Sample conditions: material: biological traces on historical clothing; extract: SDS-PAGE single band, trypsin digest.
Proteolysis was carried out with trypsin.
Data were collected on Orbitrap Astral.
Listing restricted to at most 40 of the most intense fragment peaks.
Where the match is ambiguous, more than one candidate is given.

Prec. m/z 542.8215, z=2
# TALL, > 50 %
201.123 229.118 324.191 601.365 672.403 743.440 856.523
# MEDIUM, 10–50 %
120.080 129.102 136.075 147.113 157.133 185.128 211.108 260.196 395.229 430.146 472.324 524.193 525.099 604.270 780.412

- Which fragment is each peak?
  y4 472.324 | y5 +E 601.365 | y6 +A 672.403 | y7 +A 743.440 | y8 +L 856.523 | b2 +EV 229.118 | b2-H2O 211.108 | b3-H2O 324.191 | b4-H2O 395.229 | a2 201.123 | internal LA-CO 157.133 | internal LA 185.128

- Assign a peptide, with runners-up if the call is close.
  EVLAAELIAR (confidence 99%)

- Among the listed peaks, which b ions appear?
  b2.

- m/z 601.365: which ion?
  m/z 601.365 is assigned as y5, that is, the last 5 residues (ELIAR), charge 1+.

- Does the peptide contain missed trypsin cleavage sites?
  No missed cleavages.